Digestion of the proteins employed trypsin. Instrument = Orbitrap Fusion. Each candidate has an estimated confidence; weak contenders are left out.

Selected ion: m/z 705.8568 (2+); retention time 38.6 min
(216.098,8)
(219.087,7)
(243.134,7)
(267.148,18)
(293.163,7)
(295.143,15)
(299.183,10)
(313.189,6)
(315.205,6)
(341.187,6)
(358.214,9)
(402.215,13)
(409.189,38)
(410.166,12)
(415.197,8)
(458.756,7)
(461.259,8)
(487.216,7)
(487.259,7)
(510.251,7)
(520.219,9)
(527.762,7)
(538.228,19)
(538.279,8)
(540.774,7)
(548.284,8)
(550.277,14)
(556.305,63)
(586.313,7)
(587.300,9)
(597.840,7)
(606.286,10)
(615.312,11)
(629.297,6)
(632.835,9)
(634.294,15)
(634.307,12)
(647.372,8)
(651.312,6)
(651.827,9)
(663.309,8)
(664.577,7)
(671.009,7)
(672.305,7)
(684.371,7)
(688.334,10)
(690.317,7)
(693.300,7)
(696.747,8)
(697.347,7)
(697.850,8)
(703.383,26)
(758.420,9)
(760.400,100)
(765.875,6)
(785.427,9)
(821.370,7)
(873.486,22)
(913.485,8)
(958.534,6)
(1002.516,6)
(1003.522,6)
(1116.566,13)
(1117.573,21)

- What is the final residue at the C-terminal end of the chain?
  Lysine (K)

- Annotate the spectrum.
  358.21 → y3 +NPK
556.31 → y5 +PT
703.38 → y6 +F
760.40 → y7 +G
873.49 → y8 +L
1002.52 → y9 +E
1116.57 → y10 +N
295.14 → b2 +FF
409.19 → b3 +N
538.23 → b4 +E
651.31 → b5 +L
341.19 → y3-NH3
550.28 → y10-NH3(2+)
520.22 → b4-H2O
634.29 → b5-NH3
690.32 → b6-H2O
267.15 → a2
697.35 → prec-NH3(2+)
216.10 → internal TN
243.13 → internal EL
697.85 → prec-NH3(2+) 13C
1003.52 → y9 13C

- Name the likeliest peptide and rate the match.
  FFNELGFPTNPK
Estimated probability: 99%